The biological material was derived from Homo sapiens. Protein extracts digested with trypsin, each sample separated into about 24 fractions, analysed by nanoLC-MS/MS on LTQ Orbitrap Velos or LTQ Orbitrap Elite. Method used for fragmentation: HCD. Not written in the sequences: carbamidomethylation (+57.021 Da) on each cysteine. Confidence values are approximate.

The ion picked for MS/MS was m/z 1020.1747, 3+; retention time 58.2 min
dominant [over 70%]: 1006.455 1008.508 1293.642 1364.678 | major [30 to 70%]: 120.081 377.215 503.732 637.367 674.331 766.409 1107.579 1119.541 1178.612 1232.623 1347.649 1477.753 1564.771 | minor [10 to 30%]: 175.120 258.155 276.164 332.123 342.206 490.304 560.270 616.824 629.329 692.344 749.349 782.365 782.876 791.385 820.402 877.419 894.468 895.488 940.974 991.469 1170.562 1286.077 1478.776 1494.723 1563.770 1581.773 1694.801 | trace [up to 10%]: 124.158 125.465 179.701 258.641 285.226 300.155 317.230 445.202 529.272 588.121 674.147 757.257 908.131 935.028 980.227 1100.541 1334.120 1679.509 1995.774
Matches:
1. RTPSSYGAGELLDFSLADAVNQEFLTTR [99%]
Modified residues: none
Calculated monoisotopic mass: 3057.5043 Da
Neutral mass: 3057.502 Da
Residues the ladder does not order: R1-T2, P3-S5
Ion assignments: Imm-F = 120.08, y_1 = 175.12, b_2 = 258.16, y_2 = 276.16, GEL internal = 300.16, y_3 = 377.22, y_4 = 490.30, b_10++ = 503.73, b_5 = 529.27, b_11++ = 560.27, b_12++ = 616.82, y_5 = 637.37, b_13++ = 674.33, b_6 = 692.34, b_7 = 749.35, y_6 = 766.41, b_15-H2O++ = 782.37, b_15-NH3++ = 782.88, b_15++ = 791.39, b_8 = 820.40, b_9 = 877.42, y_7 = 894.47, y_8-NH3 = 991.47, b_10 = 1006.46, y_8 = 1008.51, y_9 = 1107.58, b_11 = 1119.54, y_10 = 1178.61, b_12 = 1232.62, y_11 = 1293.64, b_13 = 1347.65, y_12 = 1364.68, y_13 = 1477.75, b_14 = 1494.72, y_14 = 1564.77, b_15 = 1581.77